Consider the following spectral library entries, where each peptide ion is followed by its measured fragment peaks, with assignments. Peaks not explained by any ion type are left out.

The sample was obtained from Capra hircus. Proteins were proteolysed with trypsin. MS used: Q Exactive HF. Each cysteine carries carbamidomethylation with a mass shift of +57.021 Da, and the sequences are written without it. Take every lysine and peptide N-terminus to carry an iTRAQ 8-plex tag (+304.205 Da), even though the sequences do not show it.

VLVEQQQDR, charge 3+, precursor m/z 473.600
```text
101.071 (16) <Imm-Q>
102.055 (23) <Imm-E>
112.087 (10) <Imm-R-NH3>
158.093 (7) <y1-NH3>
175.119 (33) <y1>
201.124 (4) <internal-VE-CO>
229.119 (5) <internal-VE>
257.127 (4) <internal-QQ>
290.146 (7) <y2>
328.656 (3) <y5-H2O++>
376.286 (14) <a1>
400.193 (3) <y3-H2O>
401.178 (8) <y3-NH3>
404.277 (100) <b1>
418.203 (12) <y3>
489.365 (8) <a2>
517.361 (49) <b2>
528.252 (3) <y4-H2O>
529.239 (6) <y4-NH3>
546.263 (14) <y4>
616.430 (7) <b3>
657.295 (11) <y5-NH3>
674.324 (14) <y5>
785.353 (10) <y6-H2O>
803.368 (19) <y6>
902.435 (8) <y7>
```
Posterior probability: 99%

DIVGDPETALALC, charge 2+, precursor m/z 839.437
```text
133.043 (6) <Imm-C(cam)>
157.134 (5) <internal-AL-CO>
179.049 (46) <y1>
185.128 (3) <internal-AL>
199.108 (3) <internal-PE-CO>
227.102 (10) <internal-PE>
292.134 (16) <y2>
420.235 (24) <b1>
533.320 (17) <b2>
632.385 (18) <b3>
689.411 (8) <b4>
804.434 (100) <b5>
1030.531 (9) <b7>
1113.568 (6) <b8-H2O>
1131.599 (3) <b8>
1184.606 (3) <b9-H2O>
1202.623 (7) <b9>
```
Posterior probability: 99%

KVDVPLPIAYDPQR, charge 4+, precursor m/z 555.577
```text
136.076 (6) <Imm-Y>
175.119 (10) <y1>
183.149 (19) <internal-PL-CO>
211.144 (6) <internal-PL>
226.119 (4) <internal-PQ>
282.182 (3) <internal-PIA>
286.152 (2) <y2-NH3>
369.257 (14) <b1++>
382.221 (2) <y3-H2O>
383.206 (6) <y3-NH3>
400.231 (46) <y3>
418.791 (7) <b2++>
476.305 (100) <b3++>
498.233 (1) <y4-NH3>
515.252 (3) <y4>
525.838 (36) <b4++>
574.366 (12) <b5++>
630.906 (13) <b6++>
678.323 (5) <y5>
737.511 (1) <b1>
749.359 (14) <y6>
862.443 (4) <y7>
951.605 (3) <b3>
959.497 (6) <y8>
1050.677 (1) <b4>
```
Posterior probability: 99%

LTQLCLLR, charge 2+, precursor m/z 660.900
```text
112.087 (20) <Imm-R-NH3>
158.093 (18) <y1-NH3>
175.119 (100) <y1>
271.177 (17) <y2-NH3>
288.204 (13) <y2>
390.302 (10) <a1>
418.294 (40) <b1>
647.398 (15) <b3>
885.500 (43) <y7-H2O>
902.507 (18) <b5-H2O>
903.509 (34) <y7>
920.516 (44) <b5>
1033.617 (12) <b6>
```
Posterior probability: 95%

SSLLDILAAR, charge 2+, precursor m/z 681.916
```text
175.119 (63) <y1>
201.124 (10) <internal-SL>
229.128 (14) <y2-NH3>
300.166 (13) <y3-NH3>
317.190 (11) <y3>
342.203 (18) <internal-LLD>
392.242 (12) <b1>
413.240 (10) <internal-DILA>
430.280 (16) <y4>
479.275 (17) <b2>
543.362 (100) <y5>
592.360 (11) <b3>
658.388 (28) <y6>
705.433 (12) <b4>
771.485 (18) <y7>
820.474 (59) <b5>
971.598 (17) <y9>
```
Posterior probability: 99%

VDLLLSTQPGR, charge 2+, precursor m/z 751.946
```text
101.071 (14) <Imm-Q>
155.081 (12) <internal-PG>
158.093 (10) <y1-NH3>
175.119 (37) <y1>
215.115 (12) <y2-NH3>
229.120 (10) <internal-DL>
305.210 (23) <intact tag>
312.167 (64) <y3-NH3>
329.195 (43) <y3>
342.202 (13) <internal-DLL>
404.276 (55) <b1>
457.251 (11) <y4>
519.306 (84) <b2>
558.300 (9) <y5>
632.389 (32) <b3>
645.329 (37) <y6>
745.475 (43) <b4>
758.419 (33) <y7>
858.556 (14) <b5>
871.510 (39) <y8>
984.586 (100) <y9>
1082.592 (13) <y10-NH3>
1099.616 (82) <y10>
```
Posterior probability: 99%